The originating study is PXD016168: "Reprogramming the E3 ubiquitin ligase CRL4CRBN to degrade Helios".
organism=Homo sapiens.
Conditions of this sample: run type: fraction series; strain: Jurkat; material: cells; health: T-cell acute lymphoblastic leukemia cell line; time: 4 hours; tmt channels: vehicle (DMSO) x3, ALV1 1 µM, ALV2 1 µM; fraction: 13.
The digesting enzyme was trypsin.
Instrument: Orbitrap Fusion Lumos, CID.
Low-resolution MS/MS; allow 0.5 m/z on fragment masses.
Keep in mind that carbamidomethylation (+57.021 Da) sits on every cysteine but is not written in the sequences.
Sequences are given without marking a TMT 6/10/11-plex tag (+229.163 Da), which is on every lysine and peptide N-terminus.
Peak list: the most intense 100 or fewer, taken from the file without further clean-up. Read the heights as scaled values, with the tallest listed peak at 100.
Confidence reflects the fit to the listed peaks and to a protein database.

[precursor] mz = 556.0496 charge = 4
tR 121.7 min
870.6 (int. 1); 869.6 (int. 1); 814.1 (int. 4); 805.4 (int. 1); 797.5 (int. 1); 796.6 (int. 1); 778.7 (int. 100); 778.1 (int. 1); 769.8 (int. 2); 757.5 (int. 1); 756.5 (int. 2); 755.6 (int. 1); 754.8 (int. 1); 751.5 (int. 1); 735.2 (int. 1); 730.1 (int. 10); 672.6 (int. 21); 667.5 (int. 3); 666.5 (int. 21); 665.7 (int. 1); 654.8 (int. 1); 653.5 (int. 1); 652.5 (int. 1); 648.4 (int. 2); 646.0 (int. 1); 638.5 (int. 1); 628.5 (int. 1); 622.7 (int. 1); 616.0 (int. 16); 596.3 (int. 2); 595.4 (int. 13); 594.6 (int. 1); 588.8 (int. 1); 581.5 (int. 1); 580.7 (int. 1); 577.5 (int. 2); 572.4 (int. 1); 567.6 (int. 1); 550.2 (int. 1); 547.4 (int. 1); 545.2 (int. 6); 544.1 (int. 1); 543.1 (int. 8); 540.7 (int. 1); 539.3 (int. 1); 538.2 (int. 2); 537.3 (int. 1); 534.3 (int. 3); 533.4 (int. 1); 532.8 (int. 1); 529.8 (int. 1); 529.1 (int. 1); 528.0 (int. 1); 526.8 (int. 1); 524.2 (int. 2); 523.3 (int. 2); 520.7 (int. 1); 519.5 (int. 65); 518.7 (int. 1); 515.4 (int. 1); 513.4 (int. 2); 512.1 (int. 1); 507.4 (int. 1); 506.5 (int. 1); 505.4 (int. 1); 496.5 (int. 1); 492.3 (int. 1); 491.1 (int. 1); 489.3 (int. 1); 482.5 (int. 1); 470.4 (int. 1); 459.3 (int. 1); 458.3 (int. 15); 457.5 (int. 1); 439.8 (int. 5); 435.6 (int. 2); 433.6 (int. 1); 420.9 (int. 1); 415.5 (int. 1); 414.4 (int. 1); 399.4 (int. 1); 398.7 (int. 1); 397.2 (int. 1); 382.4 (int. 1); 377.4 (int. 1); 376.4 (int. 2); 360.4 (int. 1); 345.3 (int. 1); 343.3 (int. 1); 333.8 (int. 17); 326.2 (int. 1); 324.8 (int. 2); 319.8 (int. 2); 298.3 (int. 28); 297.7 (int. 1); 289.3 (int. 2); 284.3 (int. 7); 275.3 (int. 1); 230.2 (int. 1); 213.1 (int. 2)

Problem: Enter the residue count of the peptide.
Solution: Residue count: 17.

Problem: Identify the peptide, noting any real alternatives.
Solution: IDHAPDLPRPEVCFIGR (almost certain, 99%)

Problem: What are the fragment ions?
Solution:
| m/z | ion |
|---|---|
| 298.3 | b3^2 |
| 333.8 | b4^2 |
| 376.4 | y6^2 |
| 439.8 | b6^2 |
| 458.3 | b2 |
| 459.3 | b2 M+1 |
| 519.5 | y13^3 |
| 543.1 | y14^3 |
| 545.2 | b8^2 |
| 595.4 | b3 |
| 596.3 | b3 M+1 |
| 616.0 | y10^2 |
| 666.5 | b4 |
| 667.5 | b4 M+1 |
| 672.6 | y11^2 |
| 730.1 | y12^2 |
| 778.7 | y13^2 |
| 814.1 | y14^2 |

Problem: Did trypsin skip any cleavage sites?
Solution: Count: 0.

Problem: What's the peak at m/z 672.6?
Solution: The ion observed at m/z 672.6 is y11^2. It represents the last 11 residues (LPRPEVCFIGR), charge 2+.

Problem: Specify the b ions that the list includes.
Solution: b2, b3, b4, b6 and b8.

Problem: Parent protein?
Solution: GTP-binding protein 8 (GTPBP8, Q8N3Z3), residues 102 to 118.